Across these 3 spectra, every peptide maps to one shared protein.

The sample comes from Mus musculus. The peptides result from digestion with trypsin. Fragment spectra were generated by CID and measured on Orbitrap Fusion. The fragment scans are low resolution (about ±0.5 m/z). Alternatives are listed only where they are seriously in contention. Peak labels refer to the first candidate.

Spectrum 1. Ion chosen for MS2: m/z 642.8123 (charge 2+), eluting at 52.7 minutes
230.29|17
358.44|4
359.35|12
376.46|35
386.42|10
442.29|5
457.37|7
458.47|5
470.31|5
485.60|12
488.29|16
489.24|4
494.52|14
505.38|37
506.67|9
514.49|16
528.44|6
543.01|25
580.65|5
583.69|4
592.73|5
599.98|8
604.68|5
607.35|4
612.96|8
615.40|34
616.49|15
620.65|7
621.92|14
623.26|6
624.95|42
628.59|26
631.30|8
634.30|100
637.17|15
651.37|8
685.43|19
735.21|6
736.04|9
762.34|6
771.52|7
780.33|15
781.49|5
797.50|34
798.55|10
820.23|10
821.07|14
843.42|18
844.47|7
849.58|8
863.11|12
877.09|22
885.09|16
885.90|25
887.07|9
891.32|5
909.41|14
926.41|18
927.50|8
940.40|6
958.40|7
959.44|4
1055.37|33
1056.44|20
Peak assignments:
m/z 376.46: y1
m/z 505.38: y2
m/z 797.50: y4
m/z 926.41: y5
m/z 1055.37: y6
m/z 528.44: y6^2+
m/z 230.29: b2
m/z 488.29: b4
m/z 651.37: b5
m/z 780.33: b6
m/z 909.41: b7
m/z 358.44: y1-18
m/z 470.31: b4-18
m/z 762.34: b6-18
m/z 891.32: b7-18
m/z 623.26: a5
m/z 359.35: b3 or y1-17
m/z 489.24: b4 iso1
m/z 781.49: b6 iso1
m/z 798.55: y4 iso1
m/z 927.50: y5 iso1
m/z 1056.44: y6 iso1
Best candidate: TQEEYEEK(+229.16), 99%

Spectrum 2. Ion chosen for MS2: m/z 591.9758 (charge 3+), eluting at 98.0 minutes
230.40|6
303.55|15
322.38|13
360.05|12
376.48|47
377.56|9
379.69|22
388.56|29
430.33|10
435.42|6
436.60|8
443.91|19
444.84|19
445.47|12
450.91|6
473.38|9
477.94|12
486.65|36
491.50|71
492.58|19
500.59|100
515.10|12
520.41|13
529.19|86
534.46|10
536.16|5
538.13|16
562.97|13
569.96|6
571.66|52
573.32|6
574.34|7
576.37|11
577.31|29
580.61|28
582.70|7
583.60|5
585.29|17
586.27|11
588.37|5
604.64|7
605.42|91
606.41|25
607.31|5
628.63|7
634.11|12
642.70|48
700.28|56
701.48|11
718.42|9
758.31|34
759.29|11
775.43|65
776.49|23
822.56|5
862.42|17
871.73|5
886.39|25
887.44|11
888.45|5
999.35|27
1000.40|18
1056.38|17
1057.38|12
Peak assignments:
m/z 376.48: y1
m/z 491.50: y2
m/z 605.42: y3
m/z 718.42: y4
m/z 775.43: y5
m/z 444.84: y6^2+
m/z 538.13: y7^2+
m/z 886.39: b7
m/z 443.91: b7^2+
m/z 999.35: b8
m/z 500.59: b8^2+
m/z 1056.38: b9
m/z 529.19: b9^2+
m/z 585.29: b10^2+
m/z 642.70: b11^2+
m/z 473.38: y2-18
m/z 588.37: y3-17
m/z 576.37: b10-18^2+
m/z 700.28: b6 or b12^2+
m/z 377.56: y1 iso1
m/z 492.58: y2 iso1
m/z 606.41: y3 iso1
m/z 776.49: y5 iso1
m/z 887.44: b7 iso1
m/z 1000.40: b8 iso1
m/z 1057.38: b9 iso1
Best candidate: VGHDYQWIGLNDK(+229.16), 99%

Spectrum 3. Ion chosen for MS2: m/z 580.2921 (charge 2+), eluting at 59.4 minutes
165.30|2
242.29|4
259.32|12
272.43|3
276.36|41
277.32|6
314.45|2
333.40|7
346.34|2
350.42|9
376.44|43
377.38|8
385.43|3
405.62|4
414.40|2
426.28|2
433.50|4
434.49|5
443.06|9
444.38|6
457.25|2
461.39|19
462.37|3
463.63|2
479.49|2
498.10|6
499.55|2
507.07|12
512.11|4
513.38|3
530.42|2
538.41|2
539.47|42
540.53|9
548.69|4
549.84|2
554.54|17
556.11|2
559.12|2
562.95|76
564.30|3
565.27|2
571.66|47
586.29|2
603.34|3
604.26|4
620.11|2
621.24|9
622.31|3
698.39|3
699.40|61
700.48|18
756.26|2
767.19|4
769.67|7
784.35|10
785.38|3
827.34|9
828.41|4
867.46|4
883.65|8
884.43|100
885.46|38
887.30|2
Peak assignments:
m/z 376.44: y1
m/z 539.47: y2
m/z 699.40: y3
m/z 827.34: y4
m/z 414.40: y4^2+
m/z 884.43: y5
m/z 443.06: y5^2+
m/z 507.07: y6^2+
m/z 276.36: b2
m/z 333.40: b3
m/z 461.39: b4
m/z 621.24: b5
m/z 784.35: b6
m/z 867.46: y5-17
m/z 259.32: b2-17
m/z 444.38: b4-17
m/z 603.34: b5-18
m/z 604.26: b5-17
m/z 571.66: prec-18^2+
m/z 377.38: y1 iso1
m/z 462.37: b4 iso1
m/z 540.53: y2 iso1
m/z 622.31: b5 iso1
m/z 700.48: y3 iso1
m/z 785.38: b6 iso1
m/z 828.41: y4 iso1
m/z 885.46: y5 iso1
Best candidate: FQGQC(+57.02)YK(+229.16), 99%

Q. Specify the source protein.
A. Versican core protein (Vcan, Q62059).